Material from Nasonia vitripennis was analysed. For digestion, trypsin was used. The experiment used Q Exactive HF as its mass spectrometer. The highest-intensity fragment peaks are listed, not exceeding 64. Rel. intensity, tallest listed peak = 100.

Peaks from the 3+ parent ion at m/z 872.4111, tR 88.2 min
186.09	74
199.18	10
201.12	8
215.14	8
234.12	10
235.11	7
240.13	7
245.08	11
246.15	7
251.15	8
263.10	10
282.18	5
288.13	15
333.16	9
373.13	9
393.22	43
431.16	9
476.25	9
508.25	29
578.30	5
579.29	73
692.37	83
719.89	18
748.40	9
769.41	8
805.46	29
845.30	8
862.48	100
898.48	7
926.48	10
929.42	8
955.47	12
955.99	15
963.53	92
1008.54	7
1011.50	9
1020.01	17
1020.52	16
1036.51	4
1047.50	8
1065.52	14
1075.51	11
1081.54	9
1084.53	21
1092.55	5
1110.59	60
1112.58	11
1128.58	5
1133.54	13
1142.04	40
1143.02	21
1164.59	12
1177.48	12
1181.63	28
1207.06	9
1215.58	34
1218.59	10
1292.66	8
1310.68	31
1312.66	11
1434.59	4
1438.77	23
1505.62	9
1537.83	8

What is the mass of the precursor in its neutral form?
(m/z − 1.00728) × 3 = 2614.211 Da.

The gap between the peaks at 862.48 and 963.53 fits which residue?
Delta = 101.05; match: threonine (T) (residue mass 101.05).

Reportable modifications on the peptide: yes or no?
Nope.

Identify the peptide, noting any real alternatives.
ANFDEEDEQVKEAFTGLIADFAR
Est. probability: 99%
Close rivals: -

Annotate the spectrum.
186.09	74 [b2]
199.18	10 [unknown]
201.12	8 [unknown]
215.14	8 [unknown]
234.12	10 [unknown]
235.11	7 [FD-CO internal]
240.13	7 [unknown]
245.08	11 [DE internal]
246.15	7 [y2]
251.15	8 [unknown]
263.10	10 [FD internal]
282.18	5 [unknown]
288.13	15 [unknown]
333.16	9 [b3]
373.13	9 [DEQ internal]
393.22	43 [y3]
431.16	9 [b4-NH3]
476.25	9 [KEAF internal]
508.25	29 [y4]
578.30	5 [unknown]
579.29	73 [y5]
692.37	83 [y6]
719.89	18 [y13++]
748.40	9 [unknown]
769.41	8 [unknown]
805.46	29 [y7]
845.30	8 [unknown]
862.48	100 [y8]
898.48	7 [unknown]
926.48	10 [unknown]
929.42	8 [unknown]
955.47	12 [unknown]
955.99	15 [unknown]
963.53	92 [y9]
1008.54	7 [unknown]
1011.50	9 [y18-NH3++]
1020.01	17 [y18++]
1020.52	16 [unknown]
1036.51	4 [unknown]
1047.50	8 [unknown]
1065.52	14 [unknown]
1075.51	11 [y19-H2O++]
1081.54	9 [unknown]
1084.53	21 [y19++]
1092.55	5 [unknown]
1110.59	60 [y10]
1112.58	11 [unknown]
1128.58	5 [unknown]
1133.54	13 [unknown]
1142.04	40 [y20++]
1143.02	21 [unknown]
1164.59	12 [unknown]
1177.48	12 [unknown]
1181.63	28 [y11]
1207.06	9 [y21-NH3++]
1215.58	34 [y21++]
1218.59	10 [unknown]
1292.66	8 [y12-H2O]
1310.68	31 [y12]
1312.66	11 [unknown]
1434.59	4 [b12]
1438.77	23 [y13]
1505.62	9 [unknown]
1537.83	8 [y14]

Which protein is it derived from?
Carboxylesterase type B domain-containing protein (100122116, A0A7M7G7P1), residues 525 to 547.